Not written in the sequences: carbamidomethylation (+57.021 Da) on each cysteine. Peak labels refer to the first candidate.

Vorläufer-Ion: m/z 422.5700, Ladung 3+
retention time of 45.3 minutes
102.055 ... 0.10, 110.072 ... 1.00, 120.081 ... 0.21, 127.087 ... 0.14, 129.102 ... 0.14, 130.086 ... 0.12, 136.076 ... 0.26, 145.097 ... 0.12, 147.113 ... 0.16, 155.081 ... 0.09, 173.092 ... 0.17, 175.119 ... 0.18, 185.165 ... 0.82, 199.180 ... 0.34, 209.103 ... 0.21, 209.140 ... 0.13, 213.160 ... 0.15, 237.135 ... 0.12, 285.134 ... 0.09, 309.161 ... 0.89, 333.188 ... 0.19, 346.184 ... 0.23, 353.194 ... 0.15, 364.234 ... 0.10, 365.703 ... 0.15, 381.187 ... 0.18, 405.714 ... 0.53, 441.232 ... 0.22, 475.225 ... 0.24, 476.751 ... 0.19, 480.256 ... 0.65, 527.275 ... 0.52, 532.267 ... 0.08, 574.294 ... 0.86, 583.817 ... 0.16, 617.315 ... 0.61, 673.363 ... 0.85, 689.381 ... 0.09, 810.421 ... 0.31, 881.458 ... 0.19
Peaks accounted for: 175.119 is y1 +R, 346.184 is y3 +GN, 475.225 is y4 +E, 574.294 is y5 +V, 673.363 is y6 +V, 810.421 is y7 +H, 405.714 is y7²⁺, 881.458 is y8 +A, 441.232 is y8²⁺, 476.751 is y9²⁺ +A, 527.275 is y10²⁺ +T, 583.817 is y11²⁺ +L, 213.160 is b2 +VL, 185.165 is a2, 145.097 is internal-TA-CO, 155.081 is internal-TA-H2O, 173.092 is internal-TA, 209.103 is internal-AH, 209.140 is internal-HV-CO, 237.135 is internal-HV, 381.187 is internal-TAAH, 102.055 is E immonium, 110.072 is H immonium
Match: VLTAAHVVEGNR
Certainty: 99%
Also possible: none close
Theoretical neutral mass: 1264.6888 Da; Observed mass: 1264.688 Da

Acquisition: Sample from Homo sapiens. Sample conditions: extract: depleted plasma, basic reversed-phase peptide fraction; fraction: 7. Peptide fragmentation: HCD.